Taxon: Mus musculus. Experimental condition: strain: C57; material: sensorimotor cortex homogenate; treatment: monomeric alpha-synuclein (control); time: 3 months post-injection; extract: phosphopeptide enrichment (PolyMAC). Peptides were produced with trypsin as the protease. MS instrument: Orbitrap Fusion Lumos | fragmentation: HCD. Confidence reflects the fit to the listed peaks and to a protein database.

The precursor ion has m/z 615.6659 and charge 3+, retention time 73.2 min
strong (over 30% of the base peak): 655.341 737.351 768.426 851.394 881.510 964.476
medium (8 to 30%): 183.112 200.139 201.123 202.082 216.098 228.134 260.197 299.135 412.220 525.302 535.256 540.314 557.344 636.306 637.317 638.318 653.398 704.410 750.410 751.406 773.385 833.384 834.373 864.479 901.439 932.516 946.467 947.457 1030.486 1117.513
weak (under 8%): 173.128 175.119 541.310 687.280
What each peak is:
internal-NL-CO	200.139
a2	201.123
internal-SN	202.082
internal-NT	216.098
internal-NL	228.134
y2	260.197
internal-PSN	299.135
internal-PSNL	412.220
internal-PSNLL	525.302
y4	535.256
y5	636.306
b6-NH3	638.318
b6	655.341
y6	737.351
b7-H2O	750.410
b7-NH3	751.406
b7	768.426
y7-H2O	833.384
y7-NH3	834.373
y7	851.394
b8-NH3	864.479
b8	881.510
y8-H2O	946.467
y8-NH3	947.457
y8	964.476
ID: DLKPSNLLLNTTC(cam)DLK
Reliability: 50%
Other candidates: DLKPSNLLINTTC(cam)DLK (50%)
These differ only by I and L, which have the same mass.